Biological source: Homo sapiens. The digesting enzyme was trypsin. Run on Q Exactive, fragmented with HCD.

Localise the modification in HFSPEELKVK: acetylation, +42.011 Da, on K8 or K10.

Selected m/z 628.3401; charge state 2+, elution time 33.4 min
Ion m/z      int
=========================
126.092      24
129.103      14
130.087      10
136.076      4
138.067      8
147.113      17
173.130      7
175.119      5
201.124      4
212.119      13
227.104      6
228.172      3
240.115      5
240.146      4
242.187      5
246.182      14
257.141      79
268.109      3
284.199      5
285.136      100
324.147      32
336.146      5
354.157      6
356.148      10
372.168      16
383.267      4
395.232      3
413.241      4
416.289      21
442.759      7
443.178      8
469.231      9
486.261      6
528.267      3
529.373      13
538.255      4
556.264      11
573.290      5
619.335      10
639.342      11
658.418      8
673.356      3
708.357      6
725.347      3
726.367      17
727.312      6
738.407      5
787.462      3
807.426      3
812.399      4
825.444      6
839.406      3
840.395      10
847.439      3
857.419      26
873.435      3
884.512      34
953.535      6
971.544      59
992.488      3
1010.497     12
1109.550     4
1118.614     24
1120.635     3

K8 accounts for y1 at 147.113, y2 at 246.182 and b8 at 1010.497, which K10 cannot do. The site is K8, and the peptide is written HFSPEELK(ac)VK.

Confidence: fairly confident
Peaks accounted for: 285.14 b2, 257.14 a2, 971.54 y8, 884.51 y7, 1118.61 y9, 126.09 immonium K(ac)-NH3, 416.29 y3, 147.11 y1, 372.17 b3, 129.10 y1-H2O, 246.18 y2, 529.37 y4, 1010.50 b8, 639.34 PEELK(ac) internal, 130.09 y1-NH3, 356.15 PEE internal, 840.40 b7, 619.34 parent-H2O 2+, 469.23 PEEL internal, 658.42 y5, 443.18 SPEE internal, 442.76 y7 2+, 953.54 y8-H2O, 727.31 b6, 354.16 b3-H2O, 227.10 PE internal, 738.41 PEELK(ac)V internal, 284.20 LK(ac) internal, 413.24 ELK(ac) internal, 383.27 LK(ac)V internal, 812.40 a7, 787.46 y6, 395.23 ELK(ac)-H2O internal, 992.49 b8-H2O, 228.17 y2-H2O